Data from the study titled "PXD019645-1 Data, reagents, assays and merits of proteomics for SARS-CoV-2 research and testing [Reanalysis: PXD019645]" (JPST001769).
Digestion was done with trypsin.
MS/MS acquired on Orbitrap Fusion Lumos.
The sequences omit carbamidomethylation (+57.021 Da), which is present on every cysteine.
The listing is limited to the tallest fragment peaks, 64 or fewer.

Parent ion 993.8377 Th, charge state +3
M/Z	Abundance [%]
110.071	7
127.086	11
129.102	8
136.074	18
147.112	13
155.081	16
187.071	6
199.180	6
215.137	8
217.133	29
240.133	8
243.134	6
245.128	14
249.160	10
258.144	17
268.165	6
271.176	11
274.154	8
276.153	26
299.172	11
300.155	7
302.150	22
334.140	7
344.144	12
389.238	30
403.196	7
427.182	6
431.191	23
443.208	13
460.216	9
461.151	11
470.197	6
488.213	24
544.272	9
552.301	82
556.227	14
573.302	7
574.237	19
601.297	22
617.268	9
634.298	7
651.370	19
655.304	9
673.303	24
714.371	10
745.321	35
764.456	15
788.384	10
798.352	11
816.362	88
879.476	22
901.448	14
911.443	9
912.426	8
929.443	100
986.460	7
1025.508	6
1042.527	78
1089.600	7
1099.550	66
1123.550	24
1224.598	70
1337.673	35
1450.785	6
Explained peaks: H immonium 110.071, int. GP-CO 127.086, y1-H2O 129.102, Y immonium 136.074, y1 147.112, int. GP 155.081, int. GE 187.071, int. LT 215.137, int. PF-CO 217.133, int. EL 243.134, int. PF 245.128, y2-H2O 258.144, int. LGP 268.165, y2 276.153, int. GEL 300.155, int. GPF 302.150, int. FGE 334.140, int. DDL 344.144, y3 389.238, int. PFGE 431.191, int. TEDD 461.151, int. PFGEL 544.272, y4 552.301, b5 617.268, y5 651.370, b6 745.321, y6 764.456, b7-H2O 798.352, b7 816.362, y7 879.476, a8 901.448, b8-H2O 911.443, b8-NH3 912.426, b8 929.443, b9-NH3 1025.508, b9 1042.527, b10 1099.550, y9 1123.550, y10 1224.598, y11 1337.673
Putative IDs:
- YSQTHQAILGPFGELLTEDDLVYLEK (near certain)
Mods: none; Formula: C136H207N31O44; Calculated mass: 2978.4913 Da; Error: -0.0 ppm; Bond coverage: 16 of 25; Measured neutral mass: 2978.491 Da; Order not shown by the fragments: Y1-H5, P11-L15, E18-D19